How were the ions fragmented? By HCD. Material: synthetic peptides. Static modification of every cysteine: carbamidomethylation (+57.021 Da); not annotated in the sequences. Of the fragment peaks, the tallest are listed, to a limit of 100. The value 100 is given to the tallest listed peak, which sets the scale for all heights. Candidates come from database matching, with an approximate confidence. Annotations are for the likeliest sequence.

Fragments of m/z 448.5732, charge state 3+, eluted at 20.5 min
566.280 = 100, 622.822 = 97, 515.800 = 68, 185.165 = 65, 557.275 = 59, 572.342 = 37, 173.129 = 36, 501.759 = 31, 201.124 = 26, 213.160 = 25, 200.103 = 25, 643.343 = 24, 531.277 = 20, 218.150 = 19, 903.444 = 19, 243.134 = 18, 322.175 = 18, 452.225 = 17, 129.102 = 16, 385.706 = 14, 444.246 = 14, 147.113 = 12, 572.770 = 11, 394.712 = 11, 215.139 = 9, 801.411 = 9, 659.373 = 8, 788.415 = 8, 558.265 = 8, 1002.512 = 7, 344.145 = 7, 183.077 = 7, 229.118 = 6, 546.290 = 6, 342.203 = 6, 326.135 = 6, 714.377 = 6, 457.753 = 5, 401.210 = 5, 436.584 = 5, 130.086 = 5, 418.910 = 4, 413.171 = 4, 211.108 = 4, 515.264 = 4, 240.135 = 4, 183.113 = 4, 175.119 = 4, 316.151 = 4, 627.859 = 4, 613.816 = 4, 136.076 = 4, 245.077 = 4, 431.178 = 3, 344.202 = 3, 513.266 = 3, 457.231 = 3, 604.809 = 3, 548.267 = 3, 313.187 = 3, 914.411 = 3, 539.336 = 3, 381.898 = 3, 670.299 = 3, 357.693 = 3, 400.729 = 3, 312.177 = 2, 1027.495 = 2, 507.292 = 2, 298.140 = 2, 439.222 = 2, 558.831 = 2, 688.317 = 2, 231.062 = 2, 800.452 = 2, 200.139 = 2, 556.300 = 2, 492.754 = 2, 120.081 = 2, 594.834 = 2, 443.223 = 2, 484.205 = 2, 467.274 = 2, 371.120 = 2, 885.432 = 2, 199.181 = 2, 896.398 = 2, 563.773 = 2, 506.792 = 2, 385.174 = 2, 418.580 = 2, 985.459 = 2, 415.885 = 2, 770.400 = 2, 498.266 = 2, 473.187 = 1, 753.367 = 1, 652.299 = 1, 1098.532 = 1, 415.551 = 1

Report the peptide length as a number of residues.
It has 12 residues.

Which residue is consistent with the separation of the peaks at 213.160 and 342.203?
Gap: 129.043 | Match: glutamate (E) | Residue mass: 129.043

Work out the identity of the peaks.
147.113 -> y1; 218.150 -> y2; 444.246 -> y4; 531.277 -> y5; 659.373 -> y6; 788.415 -> y7; 394.712 -> y7^2; 903.444 -> y8; 452.225 -> y8^2; 1002.512 -> y9; 501.759 -> y9^2; 566.280 -> y10^2; 622.822 -> y11^2; 415.551 -> y11^3; 213.160 -> b2; 342.203 -> b3; 556.300 -> b5; 129.102 -> y1-18; 130.086 -> y1-17; 200.139 -> y2-18; 201.124 -> y2-17; 513.266 -> y5-18; 770.400 -> y7-18; 385.706 -> y7-18^2; 885.432 -> y8-18; 443.223 -> y8-18^2; 492.754 -> y9-18^2; 557.275 -> y10-18^2; 613.816 -> y11-18^2; 185.165 -> a2; 211.108 -> internal-EV-18; 215.139 -> internal-LE-28; 229.118 -> internal-EV; 243.134 -> internal-LE; 245.077 -> internal-DE; 298.140 -> internal-PEA; 313.187 -> internal-KSP; 326.135 -> internal-EVD-18; 344.145 -> internal-EVD; 385.174 -> internal-SPEA; 457.231 -> internal-LEVD; 473.187 -> internal-EVDE; 415.885 -> y11^3 iso1

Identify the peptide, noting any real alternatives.
VLEVDEKSPEAK (firm)